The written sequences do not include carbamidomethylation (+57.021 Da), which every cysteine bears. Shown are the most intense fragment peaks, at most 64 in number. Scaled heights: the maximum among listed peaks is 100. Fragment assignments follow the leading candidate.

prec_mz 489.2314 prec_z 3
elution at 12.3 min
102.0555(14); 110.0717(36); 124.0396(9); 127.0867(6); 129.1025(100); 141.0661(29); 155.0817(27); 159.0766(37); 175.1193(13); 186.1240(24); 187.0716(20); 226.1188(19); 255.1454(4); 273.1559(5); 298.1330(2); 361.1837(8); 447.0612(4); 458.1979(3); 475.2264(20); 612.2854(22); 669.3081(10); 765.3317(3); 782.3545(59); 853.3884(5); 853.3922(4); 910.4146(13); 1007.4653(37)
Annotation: 782.3545 -> y7 | 1007.4653 -> y10 | 159.0766 -> a2 | 110.0717 -> Imm-H | 155.0817 -> PG internal | 186.1240 -> GK internal | 612.2854 -> y5 | 475.2264 -> y4 | 187.0716 -> b2 | 226.1188 -> PGA internal | 102.0555 -> Imm-E | 175.1193 -> y1 | 910.4146 -> y9 | 669.3081 -> y6 | 361.1837 -> y3 | 127.0867 -> PG-CO internal | 273.1559 -> SGK internal | 255.1454 -> SGK-H2O internal | 853.3922 -> y8 | 765.3317 -> y7-NH3 | 458.1979 -> y4-NH3 | 298.1330 -> y5-NH3++
Assignment: GESGKPGAP(ox)GHNGER, 0.90
Molecular formula: C58H92N22O23 | Monoisotopic mass: 1464.6706 Da | Mass error: +1.2 ppm | Matched intensity: 72% | Cleavages seen: 10 of 14 | Protein's organism: Equus caballus | Precursor neutral mass: 1464.672 Da | Stretches of unproven order: G1-E2, S3-K5, G13-E14

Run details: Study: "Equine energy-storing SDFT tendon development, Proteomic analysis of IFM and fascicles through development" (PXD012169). Organism of origin: Equus caballus. Sample conditions: material: superficial digital flexor tendon fascicles; time: 1-2 years. The digesting enzyme was trypsin. The measurements were made on Q Exactive.